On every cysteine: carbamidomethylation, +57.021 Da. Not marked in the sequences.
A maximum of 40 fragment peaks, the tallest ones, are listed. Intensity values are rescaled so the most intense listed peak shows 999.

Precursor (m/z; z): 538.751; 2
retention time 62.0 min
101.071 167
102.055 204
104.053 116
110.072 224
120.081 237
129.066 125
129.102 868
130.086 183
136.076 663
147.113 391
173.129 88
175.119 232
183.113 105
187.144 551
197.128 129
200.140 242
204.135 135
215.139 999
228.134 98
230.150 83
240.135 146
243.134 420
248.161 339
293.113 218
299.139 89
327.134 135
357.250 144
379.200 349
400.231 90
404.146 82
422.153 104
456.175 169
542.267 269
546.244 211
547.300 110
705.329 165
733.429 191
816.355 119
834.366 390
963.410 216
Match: LEEYYMTK
Posterior probability: 99%
Mods: none; Molecular formula: C49H73N9O16S; Explained intensity: 67%; Backbone bonds with an ion: 7 of 7
Peaks accounted for:
215.139	a2
129.102	y1-H2O
136.076	Y immonium
243.134	b2
147.113	y1
834.366	y6
379.200	y3
248.161	y2
542.267	y4
293.113	internal EY
963.410	y7
102.055	E immonium
130.086	y1-NH3
456.175	internal EYY
705.329	y5
327.134	internal YY
816.355	y6-H2O
104.053	M immonium
422.153	internal EEY
299.139	internal YY-CO
230.150	y2-H2O
404.146	internal EEY-H2O

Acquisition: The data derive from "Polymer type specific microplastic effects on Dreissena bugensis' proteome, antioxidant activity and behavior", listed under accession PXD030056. organism=Dreissena rostriformis bugensis. Recorded for this sample: material: digestive gland. enzyme=trypsin. Measured on Q Exactive HF-X.